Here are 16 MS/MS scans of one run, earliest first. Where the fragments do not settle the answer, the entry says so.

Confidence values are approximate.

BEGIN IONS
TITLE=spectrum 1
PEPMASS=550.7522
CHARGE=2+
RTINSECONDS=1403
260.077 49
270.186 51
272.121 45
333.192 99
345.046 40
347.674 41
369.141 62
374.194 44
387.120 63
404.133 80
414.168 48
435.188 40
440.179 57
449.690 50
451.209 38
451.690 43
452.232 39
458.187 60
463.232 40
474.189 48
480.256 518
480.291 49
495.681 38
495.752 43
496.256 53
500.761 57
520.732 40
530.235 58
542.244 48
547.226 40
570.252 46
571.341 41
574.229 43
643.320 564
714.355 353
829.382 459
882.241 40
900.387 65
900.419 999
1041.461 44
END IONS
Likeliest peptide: AEADAYFASR
Match confidence: high
Chemical formula: C48H69N13O17
Bonds covered: 5 of 9
Protein: Pyridoxine/pyridoxamine 5'-phosphate oxidase (pdxH, B8H292)
Protein's organism: Caulobacter vibrioides
Marked peaks:
  480.256 y4
  643.320 y5
  714.355 y6
  829.382 y7
  900.419 y8
  272.121 b3
  458.187 b5
  463.232 y4-NH3
  369.141 b4-H2O
  440.179 b5-H2O
  542.244 p-NH3++

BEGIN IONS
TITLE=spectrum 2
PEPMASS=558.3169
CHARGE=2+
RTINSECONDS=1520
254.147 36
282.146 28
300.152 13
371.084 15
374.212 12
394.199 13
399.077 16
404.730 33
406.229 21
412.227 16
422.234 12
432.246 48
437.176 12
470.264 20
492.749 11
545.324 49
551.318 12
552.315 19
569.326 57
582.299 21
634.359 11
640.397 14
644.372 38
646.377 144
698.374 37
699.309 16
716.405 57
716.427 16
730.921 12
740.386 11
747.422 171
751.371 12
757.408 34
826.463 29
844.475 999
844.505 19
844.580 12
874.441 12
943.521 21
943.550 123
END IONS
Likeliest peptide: ATVPTTIGVEK
Match confidence: high
Chemical formula: C49H86N12O17
Bonds covered: 6 of 10
Protein: Hydroxyacylglutathione hydrolase (gloB, A0A0H3C4Z8)
Protein's organism: Caulobacter vibrioides
Marked peaks:
  432.246 y4
  545.324 y5
  646.377 y6
  747.422 y7
  374.212 y7++
  844.475 y8
  943.550 y9
  470.264 b5
  826.463 y8-H2O
  254.147 b3-H2O
  569.326 internal PTTIGV

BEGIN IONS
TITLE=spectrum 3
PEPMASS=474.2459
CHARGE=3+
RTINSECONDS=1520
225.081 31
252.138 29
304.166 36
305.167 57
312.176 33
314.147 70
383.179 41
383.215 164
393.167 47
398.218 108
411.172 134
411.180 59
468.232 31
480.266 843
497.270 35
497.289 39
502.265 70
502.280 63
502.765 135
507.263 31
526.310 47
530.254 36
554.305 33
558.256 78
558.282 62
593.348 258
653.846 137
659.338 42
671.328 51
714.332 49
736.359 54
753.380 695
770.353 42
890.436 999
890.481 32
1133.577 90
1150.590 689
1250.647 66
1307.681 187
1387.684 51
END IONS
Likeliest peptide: NGVFLHC(+57.02)LPAHR
Match confidence: high
Chemical formula: C63H97N21O15S
Bonds covered: 9 of 11
Protein: Ornithine carbamoyltransferase (argF, Q9A653)
Protein's organism: Caulobacter vibrioides
Marked peaks:
  312.176 y2
  383.215 y3
  480.266 y4
  593.348 y5
  753.380 y6
  890.436 y7
  502.265 y8++
  1150.590 y9
  653.846 y11++
  736.359 y6-NH3
  1133.577 y9-NH3
  304.166 internal GVF
  398.218 internal FLH
  411.180 internal LHC(+57.02)
  497.289 internal VFLH

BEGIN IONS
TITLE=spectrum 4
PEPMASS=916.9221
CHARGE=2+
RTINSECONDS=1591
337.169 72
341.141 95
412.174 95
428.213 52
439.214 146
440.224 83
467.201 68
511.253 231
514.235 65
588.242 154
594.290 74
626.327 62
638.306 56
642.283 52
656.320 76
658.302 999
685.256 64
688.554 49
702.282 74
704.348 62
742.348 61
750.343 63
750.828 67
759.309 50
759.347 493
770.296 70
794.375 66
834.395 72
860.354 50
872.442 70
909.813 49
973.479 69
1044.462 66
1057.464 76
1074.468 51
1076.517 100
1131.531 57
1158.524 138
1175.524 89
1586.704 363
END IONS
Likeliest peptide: AMEQQNGTTLTPDQAVE
Match confidence: high
Chemical formula: C74H121N21O31S
Bonds covered: 8 of 16
Protein: Parvulin-like PPIase (CCNA_01971, A0A0H3C975)
Protein's organism: Caulobacter vibrioides
Marked peaks:
  658.302 y6
  759.347 y7
  872.442 y8
  973.479 y9
  1131.531 y11
  588.242 b5
  702.282 b6
  759.309 b7
  860.354 b8
  1074.468 b10
  1175.524 b11
  1586.704 b15
  428.213 y4-H2O
  685.256 b6-NH3
  1057.464 b10-NH3
  341.141 internal PDQ

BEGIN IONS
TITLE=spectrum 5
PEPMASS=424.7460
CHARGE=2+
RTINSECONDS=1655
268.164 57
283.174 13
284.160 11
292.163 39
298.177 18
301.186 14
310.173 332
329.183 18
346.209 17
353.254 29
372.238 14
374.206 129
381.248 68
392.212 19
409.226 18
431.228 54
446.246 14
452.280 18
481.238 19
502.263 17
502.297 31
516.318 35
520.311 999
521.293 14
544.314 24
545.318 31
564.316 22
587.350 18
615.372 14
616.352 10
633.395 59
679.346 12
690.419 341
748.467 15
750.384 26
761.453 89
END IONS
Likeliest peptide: SAGLPLYK
Match confidence: high
Chemical formula: C40H65N9O11
Bonds covered: 5 of 7
Protein: Enolase (eno, B8GW68)
Protein's organism: Caulobacter vibrioides
Marked peaks:
  310.173 y2
  520.311 y4
  633.395 y5
  690.419 y6
  761.453 y7
  329.183 b4
  292.163 y2-H2O
  301.186 a4
  268.164 internal GLP
  374.206 internal PLY
  381.248 internal GLPL

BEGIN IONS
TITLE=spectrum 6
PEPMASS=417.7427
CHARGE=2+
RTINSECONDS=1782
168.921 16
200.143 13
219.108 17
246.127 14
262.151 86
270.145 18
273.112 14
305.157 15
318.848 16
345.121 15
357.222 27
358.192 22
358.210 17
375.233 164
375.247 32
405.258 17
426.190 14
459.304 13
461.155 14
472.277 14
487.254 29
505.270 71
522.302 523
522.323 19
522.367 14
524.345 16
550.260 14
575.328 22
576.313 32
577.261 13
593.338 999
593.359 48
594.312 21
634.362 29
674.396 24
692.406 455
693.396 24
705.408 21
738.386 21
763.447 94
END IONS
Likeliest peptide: AAVAFLSR
Match confidence: high
Chemical formula: C38H63N11O10
Bonds covered: 6 of 7
Protein: S-layer protein (rsaA, P35828)
Protein's organism: Caulobacter vibrioides
Marked peaks:
  262.151 y2
  375.233 y3
  522.302 y4
  593.338 y5
  692.406 y6
  763.447 y7
  357.222 y3-H2O
  358.210 y3-NH3
  505.270 y4-NH3
  575.328 y5-H2O
  576.313 y5-NH3
  674.396 y6-H2O

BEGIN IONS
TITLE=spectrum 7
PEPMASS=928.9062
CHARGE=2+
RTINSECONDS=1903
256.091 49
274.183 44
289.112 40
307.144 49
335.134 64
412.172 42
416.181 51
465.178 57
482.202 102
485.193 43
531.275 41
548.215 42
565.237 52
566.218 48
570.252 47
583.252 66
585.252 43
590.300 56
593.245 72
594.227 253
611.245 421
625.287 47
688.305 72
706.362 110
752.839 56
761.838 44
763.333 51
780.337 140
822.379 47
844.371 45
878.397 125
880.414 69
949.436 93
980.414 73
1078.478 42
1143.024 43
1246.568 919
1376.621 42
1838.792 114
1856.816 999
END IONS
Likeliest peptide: GNYFEPAEAGDGPYDVR
Match confidence: high
Chemical formula: C82H113N21O29
Bonds covered: 7 of 16
Protein: UPF0262 protein CCNA_02430 (CCNA_02430, B8GZA6)
Protein's organism: Caulobacter vibrioides
Marked peaks:
  274.183 y2
  878.397 y8
  949.436 y9
  1078.478 y10
  1246.568 y12
  688.305 y13++
  761.838 y14++
  335.134 b3
  482.202 b4
  611.245 b5
  752.839 y14-H2O++
  465.178 b4-NH3
  583.252 a5
  1856.816 p

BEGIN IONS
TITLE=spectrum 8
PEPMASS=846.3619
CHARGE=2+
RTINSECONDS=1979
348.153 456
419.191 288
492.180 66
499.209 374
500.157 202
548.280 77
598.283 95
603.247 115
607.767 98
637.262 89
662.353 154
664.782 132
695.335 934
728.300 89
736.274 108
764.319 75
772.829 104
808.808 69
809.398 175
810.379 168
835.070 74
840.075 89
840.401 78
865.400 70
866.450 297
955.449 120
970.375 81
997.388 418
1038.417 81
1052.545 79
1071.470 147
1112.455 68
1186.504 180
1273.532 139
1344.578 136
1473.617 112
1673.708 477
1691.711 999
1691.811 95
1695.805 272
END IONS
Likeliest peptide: FAEASDDFNPVHVDE
Match confidence: high
Chemical formula: C74H102N18O28
Bonds covered: 10 of 14
Protein: 3-hydroxybutyryl-CoA dehydratase (CCNA_03613, A0A0H3CC15)
Protein's organism: Caulobacter vibrioides
Marked peaks:
  499.209 y4
  598.283 y5
  695.335 y6
  1071.470 y9
  1186.504 y10
  1273.532 y11
  637.262 y11++
  1344.578 y12
  1473.617 y13
  348.153 b3
  419.191 b4
  736.274 b7
  997.388 b9
  772.829 b14++
  728.300 y13-H2O++
  603.247 b6-H2O
  764.319 b14-NH3++
  1691.711 p
  548.280 internal PVHVD

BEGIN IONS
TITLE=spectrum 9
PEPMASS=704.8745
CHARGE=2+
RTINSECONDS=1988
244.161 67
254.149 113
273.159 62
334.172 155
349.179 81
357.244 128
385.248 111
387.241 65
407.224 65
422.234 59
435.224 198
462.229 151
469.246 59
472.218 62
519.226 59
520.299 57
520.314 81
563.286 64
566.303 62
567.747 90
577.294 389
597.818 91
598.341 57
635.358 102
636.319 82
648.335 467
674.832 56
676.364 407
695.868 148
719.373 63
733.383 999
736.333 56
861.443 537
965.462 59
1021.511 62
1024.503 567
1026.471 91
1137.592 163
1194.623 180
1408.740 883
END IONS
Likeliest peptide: LTGLYQGVDLSSR
Match confidence: high
Chemical formula: C61H101N17O21
Bonds covered: 9 of 12
Protein: Acetylglutamate kinase (CCNA_03597, A0A0H3CCM0)
Protein's organism: Caulobacter vibrioides
Marked peaks:
  349.179 y3
  577.294 y5
  861.443 y8
  1024.503 y9
  1137.592 y10
  1194.623 y11
  597.818 y11++
  648.335 y12++
  385.248 b4
  676.364 b6
  733.383 b7
  254.149 b3-H2O
  695.868 p-H2O++
  1408.740 p
  435.224 internal TGLY

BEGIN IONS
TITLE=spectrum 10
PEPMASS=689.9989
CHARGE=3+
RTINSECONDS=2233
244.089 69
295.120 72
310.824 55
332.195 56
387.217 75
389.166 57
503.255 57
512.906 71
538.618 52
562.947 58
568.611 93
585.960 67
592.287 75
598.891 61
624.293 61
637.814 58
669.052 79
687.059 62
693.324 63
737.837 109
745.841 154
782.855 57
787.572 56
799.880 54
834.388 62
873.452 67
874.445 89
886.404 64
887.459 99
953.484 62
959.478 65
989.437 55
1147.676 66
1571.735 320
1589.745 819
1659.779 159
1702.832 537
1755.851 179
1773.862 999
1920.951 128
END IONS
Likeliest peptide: ATLTDGKYHDVDSSVLAFE
Match confidence: very low
Marked peaks:
  745.841 b14++
  1589.745 b15
  1702.832 b16
  1773.862 b17
  1920.951 b18
  592.287 b11-H2O++
  693.324 b13-H2O++
  1571.735 b15-H2O
  1755.851 b17-H2O
  332.195 internal LAF
  389.166 internal VDSS

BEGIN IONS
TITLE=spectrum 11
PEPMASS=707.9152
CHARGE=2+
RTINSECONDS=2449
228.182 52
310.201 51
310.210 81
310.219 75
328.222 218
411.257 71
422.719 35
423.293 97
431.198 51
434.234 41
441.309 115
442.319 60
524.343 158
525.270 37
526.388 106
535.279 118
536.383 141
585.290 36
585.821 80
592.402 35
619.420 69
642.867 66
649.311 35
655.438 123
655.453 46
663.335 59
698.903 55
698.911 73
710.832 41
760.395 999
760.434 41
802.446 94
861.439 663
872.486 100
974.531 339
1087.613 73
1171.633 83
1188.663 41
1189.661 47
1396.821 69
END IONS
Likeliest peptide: LLTLLTPQTASTR
Match confidence: high
Chemical formula: C62H111N17O20
Bonds covered: 8 of 12
Protein: TonB-dependent outer membrane receptor (CCNA_02106, A0A0H3C874)
Protein's organism: Caulobacter vibrioides
Marked peaks:
  434.234 y4
  535.279 y5
  663.335 y6
  760.395 y7
  861.439 y8
  974.531 y9
  1087.613 y10
  1188.663 y11
  328.222 b3
  441.309 b4
  655.438 b6
  422.719 y8-NH3++
  1171.633 y11-NH3
  585.821 y11-H2O++
  642.867 y12-NH3++
  310.210 b3-H2O
  423.293 b4-H2O
  536.383 b5-H2O
  698.911 p-H2O++
  1189.661 y11 13C

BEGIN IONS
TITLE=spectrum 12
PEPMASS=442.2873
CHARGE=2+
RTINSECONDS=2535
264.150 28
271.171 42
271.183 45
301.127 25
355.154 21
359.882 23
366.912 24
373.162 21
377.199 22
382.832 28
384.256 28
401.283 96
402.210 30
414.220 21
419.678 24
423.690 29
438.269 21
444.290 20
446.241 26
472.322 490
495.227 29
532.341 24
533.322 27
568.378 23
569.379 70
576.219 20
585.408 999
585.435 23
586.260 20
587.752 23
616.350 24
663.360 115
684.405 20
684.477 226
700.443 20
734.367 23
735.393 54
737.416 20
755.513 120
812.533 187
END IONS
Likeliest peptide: AGAVLALLR
Match confidence: high
Chemical formula: C40H74N12O10
Bonds covered: 6 of 8
Protein: ThiJ/PfpI family (CCNA_02264, A0A0H3C9E3)
Protein's organism: Caulobacter vibrioides
Marked peaks:
  401.283 y3
  472.322 y4
  585.408 y5
  684.477 y6
  755.513 y7
  812.533 y8
  384.256 y3-NH3
  568.378 y5-NH3

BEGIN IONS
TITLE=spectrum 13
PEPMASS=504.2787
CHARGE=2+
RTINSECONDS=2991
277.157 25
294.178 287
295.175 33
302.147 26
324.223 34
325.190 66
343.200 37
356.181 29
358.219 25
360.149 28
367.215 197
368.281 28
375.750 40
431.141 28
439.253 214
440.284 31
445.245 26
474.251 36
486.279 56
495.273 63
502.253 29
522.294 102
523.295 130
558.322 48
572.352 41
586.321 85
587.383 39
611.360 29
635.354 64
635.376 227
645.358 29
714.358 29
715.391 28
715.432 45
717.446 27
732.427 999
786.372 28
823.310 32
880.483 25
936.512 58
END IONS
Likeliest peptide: AGFPLIDFK
Match confidence: high
Chemical formula: C50H74N10O12
Bonds covered: 5 of 8
Protein: Elongation factor G (fusA, B8H414)
Protein's organism: Caulobacter vibrioides
Marked peaks:
  294.178 y2
  522.294 y4
  635.376 y5
  732.427 y6
  936.512 y8
  486.279 b5
  277.157 y2-NH3
  715.391 y6-NH3
  495.273 p-H2O++
  302.147 internal GFP
  439.253 internal PLID
  586.321 internal PLIDF

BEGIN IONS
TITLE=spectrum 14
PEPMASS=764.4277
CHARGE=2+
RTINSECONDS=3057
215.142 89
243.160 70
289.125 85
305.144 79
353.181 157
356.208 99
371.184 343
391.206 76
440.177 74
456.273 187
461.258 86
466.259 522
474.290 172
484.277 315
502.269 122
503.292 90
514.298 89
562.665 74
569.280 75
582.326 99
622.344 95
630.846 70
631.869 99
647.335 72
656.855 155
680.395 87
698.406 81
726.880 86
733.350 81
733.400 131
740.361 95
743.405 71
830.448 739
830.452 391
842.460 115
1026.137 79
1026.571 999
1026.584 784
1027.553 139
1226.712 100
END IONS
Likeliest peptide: TLSSLPVPPSLFNR
Match confidence: low
Could also be: TISSLPVPPSLFNR - low
The I/L forms fit the peaks equally well.
Marked peaks under the best match:
  733.400 y6
  830.452 y7
  1026.571 y9
  1226.712 y11
  215.142 b2
  698.406 b7
  484.277 b5-H2O
  680.395 b7-H2O

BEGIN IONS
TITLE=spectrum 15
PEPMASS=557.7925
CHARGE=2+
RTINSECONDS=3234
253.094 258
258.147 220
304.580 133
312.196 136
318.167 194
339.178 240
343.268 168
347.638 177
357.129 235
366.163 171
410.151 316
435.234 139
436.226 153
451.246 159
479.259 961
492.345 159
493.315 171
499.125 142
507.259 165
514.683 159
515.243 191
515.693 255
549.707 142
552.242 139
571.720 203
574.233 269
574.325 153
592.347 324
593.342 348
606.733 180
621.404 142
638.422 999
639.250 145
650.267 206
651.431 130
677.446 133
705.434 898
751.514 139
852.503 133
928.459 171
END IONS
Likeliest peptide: HDILLIFDE
Match confidence: high
Chemical formula: C52H79N11O16
Bonds covered: 5 of 8
Protein: Omega-aminotransferase (aptA, Q9A3Q9)
Protein's organism: Caulobacter vibrioides
Marked peaks:
  410.151 y3
  253.094 b2
  479.259 b4
  592.347 b5
  705.434 b6
  852.503 b7
  574.325 b5-H2O

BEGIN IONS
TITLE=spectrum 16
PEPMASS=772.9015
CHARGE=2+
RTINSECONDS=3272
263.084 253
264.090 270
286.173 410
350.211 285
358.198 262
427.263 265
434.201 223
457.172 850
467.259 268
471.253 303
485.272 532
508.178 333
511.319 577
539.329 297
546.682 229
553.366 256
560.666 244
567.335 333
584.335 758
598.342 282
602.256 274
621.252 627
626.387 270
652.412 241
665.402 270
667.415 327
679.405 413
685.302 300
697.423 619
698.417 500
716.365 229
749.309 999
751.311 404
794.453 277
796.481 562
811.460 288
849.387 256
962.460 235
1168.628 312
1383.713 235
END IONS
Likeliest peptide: LTAAGAVLVGALNMDE
Match confidence: high
Chemical formula: C66H113N17O23S
Bonds covered: 8 of 15
Protein: AtzE family amidohydrolase (CCNA_02696, A0A0H3CAH9)
Protein's organism: Caulobacter vibrioides
Marked peaks:
  263.084 y2
  508.178 y4
  621.252 y5
  749.309 y7
  286.173 b3
  485.272 b6
  584.335 b7
  697.423 b8
  796.481 b9
  467.259 b6-H2O
  679.405 b8-H2O

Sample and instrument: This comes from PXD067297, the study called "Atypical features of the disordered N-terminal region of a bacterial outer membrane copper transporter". The sample was obtained from Caulobacter vibrioides NA1000. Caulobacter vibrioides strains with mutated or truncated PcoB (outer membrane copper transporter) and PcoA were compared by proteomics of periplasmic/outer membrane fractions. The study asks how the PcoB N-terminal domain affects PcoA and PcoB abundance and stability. Periplasmic/OM extraction with Zwittergent, FASP digestion with trypsin or trypsin/Glu-C, nanoElute C18 column, timsTOF Pro PASEF, Mascot search. Conditions of this sample: strain: NA1000; medium: PYE. The protease used was trypsin. The spectra were recorded on timsTOF Pro.